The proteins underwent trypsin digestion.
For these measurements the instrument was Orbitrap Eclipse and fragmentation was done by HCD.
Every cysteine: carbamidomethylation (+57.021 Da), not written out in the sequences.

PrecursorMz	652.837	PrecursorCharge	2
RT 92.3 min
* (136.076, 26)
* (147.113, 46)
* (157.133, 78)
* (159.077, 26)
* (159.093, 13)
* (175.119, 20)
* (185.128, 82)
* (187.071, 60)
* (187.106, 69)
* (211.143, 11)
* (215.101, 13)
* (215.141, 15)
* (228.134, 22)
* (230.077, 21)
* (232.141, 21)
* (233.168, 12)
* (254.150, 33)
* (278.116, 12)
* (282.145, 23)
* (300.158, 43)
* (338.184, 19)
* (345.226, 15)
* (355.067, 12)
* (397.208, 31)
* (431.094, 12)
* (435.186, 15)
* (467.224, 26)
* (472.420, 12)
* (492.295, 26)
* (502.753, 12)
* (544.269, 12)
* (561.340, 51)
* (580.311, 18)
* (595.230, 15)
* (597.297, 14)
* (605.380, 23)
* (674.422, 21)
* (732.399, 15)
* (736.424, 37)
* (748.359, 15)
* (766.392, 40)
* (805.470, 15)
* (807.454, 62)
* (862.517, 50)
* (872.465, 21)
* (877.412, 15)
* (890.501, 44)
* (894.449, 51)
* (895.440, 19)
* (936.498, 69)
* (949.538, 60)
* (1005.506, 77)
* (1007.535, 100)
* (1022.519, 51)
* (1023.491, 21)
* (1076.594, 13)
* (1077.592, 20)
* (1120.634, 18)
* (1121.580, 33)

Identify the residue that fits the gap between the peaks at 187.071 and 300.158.
The gap equals 113.087 and corresponds to leucine or isoleucine (L/I), which has a residue mass of 113.084.

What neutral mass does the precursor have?
1303.659 Da. Working: subtract the proton mass 1.00728 from the m/z, then multiply by 2.

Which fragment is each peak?
y1 (147.113) | y5 (561.340) | y6 (674.422) | y8 (890.501) | y9 (1005.506) | b2 (187.071) | b3 (300.158) | b3-H2O (282.145) | a2 (159.077) | EIGP internal (397.208)

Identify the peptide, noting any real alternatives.
EGIDSEIGPFIK - 98%

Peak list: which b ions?
b2 and b3.

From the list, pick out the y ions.
y1, y5, y6, y8 and y9.